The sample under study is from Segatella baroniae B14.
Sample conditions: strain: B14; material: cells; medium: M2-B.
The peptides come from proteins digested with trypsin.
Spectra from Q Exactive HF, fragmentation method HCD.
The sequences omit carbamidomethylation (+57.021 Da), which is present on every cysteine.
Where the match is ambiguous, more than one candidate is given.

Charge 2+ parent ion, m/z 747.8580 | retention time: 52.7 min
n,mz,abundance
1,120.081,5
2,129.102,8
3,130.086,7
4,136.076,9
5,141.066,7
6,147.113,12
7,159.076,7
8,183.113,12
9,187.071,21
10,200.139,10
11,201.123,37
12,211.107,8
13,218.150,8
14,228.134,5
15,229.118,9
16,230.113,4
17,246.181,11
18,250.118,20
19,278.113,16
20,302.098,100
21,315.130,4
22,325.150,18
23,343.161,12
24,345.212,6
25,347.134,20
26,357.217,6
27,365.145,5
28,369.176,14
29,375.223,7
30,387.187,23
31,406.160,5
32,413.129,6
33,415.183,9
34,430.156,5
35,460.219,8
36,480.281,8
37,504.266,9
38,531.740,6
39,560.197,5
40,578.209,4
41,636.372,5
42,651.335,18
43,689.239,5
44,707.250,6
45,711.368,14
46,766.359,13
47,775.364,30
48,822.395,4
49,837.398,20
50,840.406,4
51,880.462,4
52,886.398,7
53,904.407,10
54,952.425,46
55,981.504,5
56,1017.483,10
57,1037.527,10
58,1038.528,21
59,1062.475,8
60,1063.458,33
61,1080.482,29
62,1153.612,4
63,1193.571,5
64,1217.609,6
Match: NYSLIEPGM[+15.9949]EPTK [98%]
Modified residues: oxidation on M9 | Chemical formula: C65H103N15O23S | Error: -3.8 ppm | Bond coverage: 7 of 12 | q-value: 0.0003 | From protein: TonB-dependent siderophore receptor (PBR_0438, D8DUF8) | Neutral mass: 1493.701 Da
Peak identities:
m/z 129.102: y1-H2O
m/z 130.086: y1-NH3
m/z 136.076: imm. Y
m/z 147.113: y1
m/z 250.118: a2
m/z 278.113: b2
m/z 345.212: y3
m/z 347.134: b3-H2O
m/z 365.145: b3
m/z 460.219: b4-H2O
m/z 711.368: y7-CH4SO
m/z 775.364: y7
m/z 840.406: y8-CH4SO
m/z 886.398: y8-H2O
m/z 904.407: y8
m/z 1017.483: y9
m/z 1153.612: y11-CH4SO
m/z 1217.609: y11
Probably co-isolated: ADDIQDADFEEVK, charge 2, m/z 747.83; its peaks: b2 187.071, y2 246.181, b3 302.098, y3 375.223, b4 415.183, y4 504.266, y5 651.335, y6 766.359, y7 837.398, y8 952.425, y9 1080.482, y10 1193.571